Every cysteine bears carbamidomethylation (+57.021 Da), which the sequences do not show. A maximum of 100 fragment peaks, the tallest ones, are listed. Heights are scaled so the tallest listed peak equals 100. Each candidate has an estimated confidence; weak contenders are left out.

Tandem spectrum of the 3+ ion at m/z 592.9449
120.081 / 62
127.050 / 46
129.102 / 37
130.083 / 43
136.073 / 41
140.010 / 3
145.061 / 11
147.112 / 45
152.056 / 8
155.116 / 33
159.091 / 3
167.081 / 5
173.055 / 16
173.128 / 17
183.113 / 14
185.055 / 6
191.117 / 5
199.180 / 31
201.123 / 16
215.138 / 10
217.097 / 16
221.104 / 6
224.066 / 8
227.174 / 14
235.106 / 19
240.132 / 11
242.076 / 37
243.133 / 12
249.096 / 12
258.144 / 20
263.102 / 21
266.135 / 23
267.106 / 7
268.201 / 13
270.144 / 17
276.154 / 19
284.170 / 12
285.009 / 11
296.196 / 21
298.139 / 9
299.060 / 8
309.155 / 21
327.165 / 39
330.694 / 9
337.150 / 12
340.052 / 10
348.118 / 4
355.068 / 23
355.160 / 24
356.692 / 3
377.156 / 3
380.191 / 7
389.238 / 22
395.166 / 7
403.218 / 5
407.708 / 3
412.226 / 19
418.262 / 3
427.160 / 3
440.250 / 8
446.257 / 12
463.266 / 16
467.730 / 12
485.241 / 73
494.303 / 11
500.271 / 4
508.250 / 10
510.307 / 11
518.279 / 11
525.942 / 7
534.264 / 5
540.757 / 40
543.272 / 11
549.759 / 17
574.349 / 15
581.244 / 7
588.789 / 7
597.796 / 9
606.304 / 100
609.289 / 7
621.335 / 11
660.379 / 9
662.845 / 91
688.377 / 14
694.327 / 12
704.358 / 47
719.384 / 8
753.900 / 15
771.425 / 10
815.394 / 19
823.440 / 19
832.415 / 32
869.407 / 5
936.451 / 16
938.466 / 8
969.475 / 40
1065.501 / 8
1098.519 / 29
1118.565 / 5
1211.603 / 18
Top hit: GDS[+79.9663]LILEHQWELEK
Certainty: secure, 99%
Chemical formula: C76H118N19O28P; Calculated monoisotopic mass: 1775.8131 Da; Precursor error: -0.1 ppm; Explained intensity: 51%; Cleavages seen: 12 of 13; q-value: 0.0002; Protein match: Kinesin-like protein KIF1B (KIF1B, O60333); Observed mass: 1775.813 Da; Order not shown by the fragments: G1-D2
Ion assignments: 129.102 is y(1)-H2O, 145.061 is a(2), 147.112 is y(1), 159.091 is immonium W, 173.055 is b(2), 199.180 is internal LI-CO, 215.138 is internal LE-CO, 227.174 is internal LI, 242.076 is b(3)-H3PO4, 243.133 is internal LE, 249.096 is internal EH-H2O, 258.144 is y(2)-H2O, 267.106 is internal EH, 276.154 is y(2), 340.052 is b(3), 355.160 is b(4)-H3PO4, 377.156 is internal EHQ-H2O, 380.191 is internal LEH, 389.238 is y(3), 395.166 is internal EHQ, 407.708 is y(6)-H2O++, 485.241 is y(7)++, 500.271 is y(4)-H2O, 508.250 is internal LEHQ, 518.279 is y(4), 540.757 is y(8)-H2O++, 549.759 is y(8)++, 581.244 is internal EHQW, 597.796 is y(9)-NH3++, 606.304 is y(9)++, 662.845 is y(10)++, 704.358 is y(5), 719.384 is y(11)++, 753.900 is y(12)-H3PO4++, 815.394 is y(6)-NH3, 832.415 is y(6), 969.475 is y(7), 1098.519 is y(8), 1211.603 is y(9)

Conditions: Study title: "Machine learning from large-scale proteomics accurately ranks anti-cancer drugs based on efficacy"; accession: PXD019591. The sample comes from Homo sapiens. Digestion: trypsin. MS used: Q Exactive Plus.